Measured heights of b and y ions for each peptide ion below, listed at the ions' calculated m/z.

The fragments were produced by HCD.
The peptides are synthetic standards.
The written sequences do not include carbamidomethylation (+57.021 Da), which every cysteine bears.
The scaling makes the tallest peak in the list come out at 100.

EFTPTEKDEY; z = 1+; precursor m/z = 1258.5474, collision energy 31
- ion 182.081: 2.00 <y1>
- ion 277.118: 14.00 <b2>
- ion 378.166: 13.00 <b3>
- ion 426.151: 2.00 <y3>
- ion 475.219: 1.00 <b4>
- ion 554.246: 74.02 <y4>
- ion 576.266: 3.00 <b5>
- ion 683.288: 27.00 <y5>
- ion 705.309: 6.00 <b6>
- ion 784.336: 9.00 <y6>
- ion 833.404: 2.00 <b7>
- ion 881.389: 100.00 <y7>
- ion 948.431: 25.00 <b8>
- ion 982.436: 17.00 <y8>
- ion 1077.474: 18.99 <b9>
- ion 1129.505: 1.00 <y9>

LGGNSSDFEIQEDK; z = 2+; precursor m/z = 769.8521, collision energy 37
- ion 147.113: 38.65 <y1>
- ion 171.113: 72.71 <b2>
- ion 228.134: 35.23 <b3>
- ion 262.140: 85.21 <y2>
- ion 342.177: 18.18 <b4>
- ion 391.182: 53.42 <y3>
- ion 429.209: 5.68 <b5>
- ion 519.241: 100.00 <y4>
- ion 631.268: 4.54 <b7>
- ion 632.325: 90.92 <y5>
- ion 761.368: 51.12 <y6>
- ion 778.337: 1.14 <b8>
- ion 907.379: 4.54 <b9>
- ion 908.436: 61.38 <y7>
- ion 1023.463: 43.19 <y8>
- ion 1110.495: 39.77 <y9>
- ion 1197.527: 26.15 <y10>
- ion 1277.564: 1.14 <b12>
- ion 1311.570: 2.27 <y11>
- ion 1368.591: 3.41 <y12>
- ion 1425.613: 11.36 <y13>

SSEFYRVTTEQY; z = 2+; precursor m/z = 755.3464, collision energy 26
- ion 175.071: 18.01 <b2>
- ion 182.081: 33.01 <y1>
- ion 304.114: 23.00 <b3>
- ion 310.140: 45.00 <y2>
- ion 439.182: 6.00 <y3>
- ion 451.182: 11.00 <b4>
- ion 485.735: 4.00 <b8²⁺>
- ion 536.259: 3.00 <b9²⁺>
- ion 540.230: 8.00 <y4>
- ion 600.780: 13.00 <b10²⁺>
- ion 614.246: 3.00 <b5>
- ion 641.278: 6.00 <y5>
- ion 664.810: 10.00 <b11²⁺>
- ion 740.346: 3.00 <y6>
- ion 770.347: 28.00 <b6>
- ion 869.415: 36.01 <b7>
- ion 896.447: 17.00 <y7>
- ion 970.463: 60.99 <b8>
- ion 1059.510: 23.00 <y8>
- ion 1071.510: 41.99 <b9>
- ion 1200.553: 100.00 <b10>
- ion 1206.579: 20.00 <y9>
- ion 1328.612: 24.00 <b11>
- ion 1335.622: 6.00 <y10>

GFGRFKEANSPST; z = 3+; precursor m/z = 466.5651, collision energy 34
- ion 120.066: 100.00 <y1>
- ion 205.097: 16.00 <b2>
- ion 207.098: 7.00 <y2>
- ion 262.119: 2.00 <b3>
- ion 304.150: 6.00 <y3>
- ion 347.195: 2.00 <b6²⁺>
- ion 411.716: 13.00 <b7²⁺>
- ion 418.220: 13.00 <b4>
- ion 447.235: 9.00 <b8²⁺>
- ion 504.257: 10.00 <b9²⁺>
- ion 547.773: 21.00 <b10²⁺>
- ion 565.288: 7.00 <b5>
- ion 596.299: 5.00 <b11²⁺>
- ion 639.815: 2.00 <b12²⁺>
- ion 693.383: 7.00 <b6>
- ion 822.426: 4.00 <b7>
- ion 893.463: 3.00 <b8>
- ion 1007.506: 4.00 <b9>
- ion 1094.538: 3.00 <b10>

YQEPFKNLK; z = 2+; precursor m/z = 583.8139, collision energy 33
- ion 147.113: 23.00 <y1>
- ion 260.197: 5.00 <y2>
- ion 292.129: 72.02 <b2>
- ion 373.732: 8.00 <y6²⁺>
- ion 374.240: 20.00 <y3>
- ion 421.172: 18.99 <b3>
- ion 649.403: 12.00 <y5>
- ion 746.456: 100.00 <y6>
- ion 793.388: 1.00 <b6>
- ion 875.499: 45.00 <y7>
- ion 907.431: 4.00 <b7>
- ion 1003.557: 5.00 <y8>
- ion 1020.515: 4.00 <b8>

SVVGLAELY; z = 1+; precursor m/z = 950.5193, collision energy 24
- ion 286.176: 2.00 <b3>
- ion 295.165: 3.00 <y2>
- ion 343.198: 10.00 <b4>
- ion 424.208: 2.00 <y3>
- ion 456.282: 31.01 <b5>
- ion 495.245: 7.00 <y4>
- ion 527.319: 34.01 <b6>
- ion 608.329: 4.00 <y5>
- ion 656.361: 100.00 <b7>
- ion 665.350: 17.00 <y6>
- ion 764.419: 24.00 <y7>
- ion 769.445: 95.02 <b8>

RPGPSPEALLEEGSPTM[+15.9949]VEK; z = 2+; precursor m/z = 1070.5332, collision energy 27
- ion 147.113: 8.00 <y1>
- ion 254.161: 100.00 <b2>
- ion 276.155: 18.01 <y2>
- ion 375.224: 17.00 <y3>
- ion 522.259: 7.00 <y4>
- ion 710.857: 10.00 <b14²⁺>
- ion 720.360: 49.00 <y6>
- ion 721.363: 20.00 <b7>
- ion 792.400: 14.00 <b8>
- ion 807.392: 11.00 <y7>
- ion 809.907: 11.00 <b16²⁺>
- ion 864.413: 39.99 <y8>
- ion 883.425: 33.01 <b17²⁺>
- ion 905.484: 20.00 <b9>
- ion 932.959: 31.01 <b18²⁺>
- ion 993.456: 18.01 <y9>
- ion 997.480: 54.98 <b19²⁺>
- ion 1018.568: 26.00 <b10>
- ion 1122.498: 12.00 <y10>
- ion 1147.611: 32.01 <b11>
- ion 1235.582: 9.00 <y11>
- ion 1276.653: 43.99 <b12>
- ion 1333.675: 18.01 <b13>
- ion 1419.704: 7.00 <y13>
- ion 1420.707: 91.02 <b14>
- ion 1618.807: 7.00 <b16>
- ion 1765.843: 12.00 <b17>
- ion 1864.911: 11.00 <b18>
- ion 1886.905: 58.01 <y18>
- ion 1993.953: 8.00 <b19>

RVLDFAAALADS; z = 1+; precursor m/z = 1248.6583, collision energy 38
- ion 221.077: 2.00 <y2>
- ion 256.177: 7.00 <b2>
- ion 369.261: 14.00 <b3>
- ion 484.288: 100.00 <b4>
- ion 631.356: 5.00 <b5>
- ion 702.393: 6.00 <b6>
- ion 773.430: 7.00 <b7>
- ion 844.468: 5.00 <b8>
- ion 957.552: 4.00 <b9>
- ion 1028.589: 5.00 <b10>
- ion 1143.616: 27.00 <b11>

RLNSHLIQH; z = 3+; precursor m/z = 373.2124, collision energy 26
- ion 156.077: 100.00 <y1>
- ion 255.655: 3.00 <y4²⁺>
- ion 284.135: 5.00 <y2>
- ion 304.667: 47.00 <b5²⁺>
- ion 324.185: 5.00 <y5²⁺>
- ion 361.209: 37.99 <b6²⁺>
- ion 384.235: 7.00 <b3>
- ion 397.219: 17.00 <y3>
- ion 417.751: 12.00 <b7²⁺>
- ion 471.267: 28.00 <b4>
- ion 481.264: 3.00 <y8²⁺>
- ion 481.780: 18.99 <b8²⁺>
- ion 510.303: 23.00 <y4>
- ion 608.326: 34.01 <b5>
- ion 721.410: 8.00 <b6>
- ion 834.494: 8.00 <b7>

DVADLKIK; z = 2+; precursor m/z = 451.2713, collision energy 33
- ion 147.113: 8.33 <y1>
- ion 215.103: 35.42 <b2>
- ion 260.197: 8.33 <y2>
- ion 286.140: 2.08 <b3>
- ion 344.224: 6.25 <y6²⁺>
- ion 388.292: 10.42 <y3>
- ion 393.758: 2.08 <y7²⁺>
- ion 401.167: 4.17 <b4>
- ion 501.376: 27.08 <y4>
- ion 616.403: 25.00 <y5>
- ion 687.440: 100.00 <y6>

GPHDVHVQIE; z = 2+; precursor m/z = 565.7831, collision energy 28
- ion 148.060: 8.00 <y1>
- ion 155.081: 2.00 <b2>
- ion 261.145: 20.00 <y2>
- ion 292.140: 5.00 <b3>
- ion 322.151: 5.00 <b6²⁺>
- ion 371.685: 9.00 <b7²⁺>
- ion 389.203: 6.00 <y3>
- ion 407.167: 5.00 <b4>
- ion 435.714: 100.00 <b8²⁺>
- ion 488.271: 2.00 <y4>
- ion 488.746: 18.99 <y8²⁺>
- ion 492.257: 40.99 <b9²⁺>
- ion 506.236: 4.00 <b5>
- ion 537.272: 2.00 <y9²⁺>
- ion 625.330: 4.00 <y5>
- ion 643.295: 13.00 <b6>
- ion 742.363: 20.00 <b7>
- ion 839.426: 5.00 <y7>
- ion 870.422: 15.00 <b8>
- ion 976.485: 5.00 <y8>

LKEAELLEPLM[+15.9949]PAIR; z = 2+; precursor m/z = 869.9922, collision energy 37
- ion 175.119: 51.61 <y1>
- ion 242.186: 67.72 <b2>
- ion 288.203: 6.45 <y2>
- ion 371.229: 74.17 <b3>
- ion 442.266: 19.36 <b4>
- ion 456.293: 80.66 <y4>
- ion 528.299: 6.45 <y9²⁺>
- ion 571.309: 41.94 <b5>
- ion 603.328: 9.68 <y5>
- ion 684.393: 25.81 <b6>
- ion 716.412: 3.23 <y6>
- ion 797.477: 9.68 <b7>
- ion 813.465: 100.00 <y7>
- ion 926.519: 6.45 <b8>
- ion 942.508: 48.39 <y8>
- ion 1055.592: 51.61 <y9>
- ion 1168.676: 25.81 <y10>
- ion 1297.718: 9.68 <y11>
- ion 1368.755: 12.90 <y12>
- ion 1497.798: 9.68 <y13>

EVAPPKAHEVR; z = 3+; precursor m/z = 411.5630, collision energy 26
- ion 175.119: 2.00 <y1>
- ion 229.118: 6.00 <b2>
- ion 270.648: 2.00 <y4²⁺>
- ion 274.187: 6.00 <y2>
- ion 370.214: 3.00 <y6²⁺>
- ion 403.230: 4.00 <y3>
- ion 418.741: 47.00 <y7²⁺>
- ion 467.267: 100.00 <y8²⁺>
- ion 502.785: 47.00 <y9²⁺>
- ion 540.289: 3.00 <y4>
- ion 552.320: 1.00 <y10²⁺>
- ion 611.326: 5.00 <y5>
- ion 739.421: 2.00 <y6>
- ion 836.474: 14.00 <y7>

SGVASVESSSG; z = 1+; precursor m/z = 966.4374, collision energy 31
- ion 145.061: 4.41 <b2>
- ion 163.071: 11.77 <y2>
- ion 244.129: 100.00 <b3>
- ion 250.103: 14.71 <y3>
- ion 315.166: 89.70 <b4>
- ion 337.135: 14.71 <y4>
- ion 402.198: 77.93 <b5>
- ion 466.178: 23.54 <y5>
- ion 501.267: 39.70 <b6>
- ion 565.246: 16.17 <y6>
- ion 630.309: 39.70 <b7>
- ion 652.278: 11.77 <y7>
- ion 717.341: 22.06 <b8>
- ion 723.316: 8.83 <y8>
- ion 804.373: 7.35 <b9>